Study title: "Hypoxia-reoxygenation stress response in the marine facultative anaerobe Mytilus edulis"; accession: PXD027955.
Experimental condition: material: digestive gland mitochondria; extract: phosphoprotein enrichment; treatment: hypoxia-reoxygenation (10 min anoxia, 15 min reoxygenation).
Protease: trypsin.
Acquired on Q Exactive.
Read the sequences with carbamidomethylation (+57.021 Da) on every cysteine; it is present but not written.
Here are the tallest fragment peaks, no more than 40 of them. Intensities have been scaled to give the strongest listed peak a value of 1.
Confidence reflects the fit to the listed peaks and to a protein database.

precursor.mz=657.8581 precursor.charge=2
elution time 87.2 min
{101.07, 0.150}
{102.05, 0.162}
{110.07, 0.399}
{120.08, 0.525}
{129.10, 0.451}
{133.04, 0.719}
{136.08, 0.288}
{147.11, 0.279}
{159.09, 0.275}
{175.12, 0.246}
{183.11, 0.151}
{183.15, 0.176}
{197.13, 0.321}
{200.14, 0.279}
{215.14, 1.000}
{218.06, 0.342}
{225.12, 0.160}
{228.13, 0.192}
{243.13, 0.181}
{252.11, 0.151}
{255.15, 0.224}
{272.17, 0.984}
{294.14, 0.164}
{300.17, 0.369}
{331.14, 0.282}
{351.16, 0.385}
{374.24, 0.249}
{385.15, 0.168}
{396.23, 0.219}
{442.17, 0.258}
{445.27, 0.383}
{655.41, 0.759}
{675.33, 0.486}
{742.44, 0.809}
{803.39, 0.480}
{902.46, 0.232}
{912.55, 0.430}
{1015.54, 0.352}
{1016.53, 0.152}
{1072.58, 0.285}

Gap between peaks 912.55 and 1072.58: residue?
The distance between the peaks is 160.03, which fits the residue mass of cysteine (C) with carbamidomethylation, 160.03.

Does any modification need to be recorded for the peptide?
None.

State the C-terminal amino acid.
K (lysine).

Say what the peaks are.
mz,ion
147.11,y1 +K
374.24,y3 +NI
445.27,y4 +A
655.41,y6 +PI
742.44,y7 +S
912.55,y9 +GL
1072.58,y10 +C
243.13,b2 +EI
129.10,y1-H2O
225.12,b2-H2O
385.15,b3-H2O
442.17,b4-H2O
102.05,a1
215.14,a2
331.14,int ICG
133.04,imm C(cam)

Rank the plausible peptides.
EICGLSPIANIK
Match confidence: 99%

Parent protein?
Phosphoinositide phospholipase C (MEDL_67255, A0A8S3VD46), residues 673 to 684.

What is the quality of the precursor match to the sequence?
The mass error is +0.2 ppm, as the calculated m/z is 657.8579.